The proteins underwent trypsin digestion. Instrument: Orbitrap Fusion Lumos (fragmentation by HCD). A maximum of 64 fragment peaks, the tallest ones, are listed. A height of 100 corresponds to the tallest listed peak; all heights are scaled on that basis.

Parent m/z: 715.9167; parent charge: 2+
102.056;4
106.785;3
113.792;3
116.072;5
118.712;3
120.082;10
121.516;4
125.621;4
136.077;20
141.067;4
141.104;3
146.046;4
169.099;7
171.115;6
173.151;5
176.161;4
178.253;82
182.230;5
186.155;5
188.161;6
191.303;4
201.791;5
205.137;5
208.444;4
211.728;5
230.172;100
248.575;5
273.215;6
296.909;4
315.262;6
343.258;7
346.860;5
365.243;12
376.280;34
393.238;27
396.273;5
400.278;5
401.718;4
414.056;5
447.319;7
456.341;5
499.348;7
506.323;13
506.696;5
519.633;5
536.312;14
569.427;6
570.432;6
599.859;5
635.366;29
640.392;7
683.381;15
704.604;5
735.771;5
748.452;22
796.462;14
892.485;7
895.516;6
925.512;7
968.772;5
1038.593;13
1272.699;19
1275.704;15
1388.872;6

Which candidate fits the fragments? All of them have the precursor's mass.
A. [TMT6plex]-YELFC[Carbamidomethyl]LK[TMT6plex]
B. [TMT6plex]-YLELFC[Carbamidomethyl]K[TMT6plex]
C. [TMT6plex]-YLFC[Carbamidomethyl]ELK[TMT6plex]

Candidate B. Matching the b and y ions to the spectrum gives 5 for A, 11 for B and 5 for C.

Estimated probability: 99%
Interpreted peaks:
376.280	y(1)
536.312	y(2)
683.381	y(3)
796.462	y(4)
925.512	y(5)
1038.593	y(6)
393.238	b(1)
506.323	b(2)
635.366	b(3)
748.452	b(4)
895.516	b(5)
365.243	a(1)
102.056	imm E
120.082	imm F
136.077	imm Y
230.172	cleaved tag